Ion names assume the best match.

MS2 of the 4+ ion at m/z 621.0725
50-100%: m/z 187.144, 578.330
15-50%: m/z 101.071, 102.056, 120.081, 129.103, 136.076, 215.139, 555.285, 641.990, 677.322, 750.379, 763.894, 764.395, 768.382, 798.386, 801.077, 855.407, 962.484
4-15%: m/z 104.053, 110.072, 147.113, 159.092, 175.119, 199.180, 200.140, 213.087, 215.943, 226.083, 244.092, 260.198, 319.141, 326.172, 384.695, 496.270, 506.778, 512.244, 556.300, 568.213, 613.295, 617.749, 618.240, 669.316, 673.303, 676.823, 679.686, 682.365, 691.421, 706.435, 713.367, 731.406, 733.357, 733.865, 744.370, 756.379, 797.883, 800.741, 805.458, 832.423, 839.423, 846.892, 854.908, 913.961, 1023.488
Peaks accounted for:
- 175.119: y1
- 496.270: y8²⁺
- 682.365: y11²⁺
- 763.894: y12²⁺
- 832.423: y13²⁺
- 555.285: y13³⁺
- 913.961: y14²⁺
- 962.484: y15²⁺
- 641.990: y15³⁺
- 679.686: y16³⁺
- 713.367: y17³⁺
- 756.379: y18³⁺
- 215.139: b2
- 326.172: b3-H2O
- 187.144: a2
- 101.071: Q immonium
- 102.056: E immonium
- 104.053: M immonium
- 110.072: H immonium
- 136.076: Y immonium
- 764.395: y12²⁺ isotope
Best hit: TLETLPYHYQLMPEYASLRR
Match confidence: confident, 99%
Alternatives: n/a
Mods: none; Theoretical neutral mass: 2480.2522 Da; Precursor error: +3.5 ppm; Intensity explained: 42%; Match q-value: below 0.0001; Source protein: Plasmalemma vesicle-associated protein (Plvap, Q91VC4); Location: 248-267; Measured neutral mass: 2480.261 Da

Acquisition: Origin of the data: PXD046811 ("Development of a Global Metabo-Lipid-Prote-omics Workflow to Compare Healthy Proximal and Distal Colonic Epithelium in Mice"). The sample was prepared from Mus musculus. The sample: genotype: wild type; health: healthy. Digestion: trypsin. Fragmentation by HCD; spectra measured on Q Exactive HF-X.